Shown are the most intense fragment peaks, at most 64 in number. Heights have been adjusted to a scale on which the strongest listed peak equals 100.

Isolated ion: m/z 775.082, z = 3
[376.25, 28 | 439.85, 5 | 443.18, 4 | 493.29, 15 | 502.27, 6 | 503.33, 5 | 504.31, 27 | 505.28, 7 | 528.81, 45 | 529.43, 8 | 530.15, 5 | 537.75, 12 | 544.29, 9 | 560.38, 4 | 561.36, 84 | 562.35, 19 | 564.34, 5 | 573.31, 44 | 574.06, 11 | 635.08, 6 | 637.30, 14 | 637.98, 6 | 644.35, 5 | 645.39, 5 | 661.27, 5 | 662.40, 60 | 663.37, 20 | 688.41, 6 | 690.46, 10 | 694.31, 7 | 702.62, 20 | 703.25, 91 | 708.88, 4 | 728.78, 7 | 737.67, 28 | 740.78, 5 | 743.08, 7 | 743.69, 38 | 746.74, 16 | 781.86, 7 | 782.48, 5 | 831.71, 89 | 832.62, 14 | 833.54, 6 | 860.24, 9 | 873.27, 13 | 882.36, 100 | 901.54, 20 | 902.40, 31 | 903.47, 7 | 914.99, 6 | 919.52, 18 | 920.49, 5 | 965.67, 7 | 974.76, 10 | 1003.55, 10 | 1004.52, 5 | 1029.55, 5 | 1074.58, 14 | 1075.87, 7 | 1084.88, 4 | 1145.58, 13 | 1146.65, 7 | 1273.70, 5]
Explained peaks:
ion	m/z
y1	376.25
y2	504.31
y3	561.36
y4	662.40
y7	919.52
b3	530.15
b5	688.41
b7	902.40
b8	1003.55
b9	1074.58
b9++	537.75
b10	1145.58
b10++	573.31
b11	1273.70
b11++	637.30
b12++	703.25
b13++	746.74
b14++	781.86
b15++	831.71
b16++	882.36
b18++	974.76
y3-NH3	544.29
y4-H2O	644.35
b9-H2O++	528.81
b10-H2O++	564.34
a3	502.27
y7-H2O or b17-H2O++	901.54
y2 13C	505.28
y3 13C	562.35
y4 13C	663.37
b7 13C	903.47
y7 13C	920.49
b8 13C	1004.52
b10 13C	1146.65
Top hit: (tmt)-NADGTTLTAAQMSAVTGQK(tmt) (confidence 0.99)
Molecular formula: C91[13C]8H169N25[15N]2O34S; Calculated mass: 2322.2255 Da; Matched intensity: 75%; Bonds covered: 14 of 18; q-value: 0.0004; Order not fixed by the main ion series: N1-D3, G4-T5, T6-L7

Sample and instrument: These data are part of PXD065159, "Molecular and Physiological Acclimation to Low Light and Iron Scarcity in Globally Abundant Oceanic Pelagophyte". Sample source (organism): Pelagomonas calceolata. Sample details: strain: CCMP1756; material: cells; medium: Aquil synthetic seawater; mixed conditions: iron replete, deplete and resupply at high and low light, day and night, plus pooled reference; fraction: 9. Digestion of the proteins employed trypsin. Run on LTQ Orbitrap Velos, fragmented with CID. Fragment tolerance: 0.5 m/z.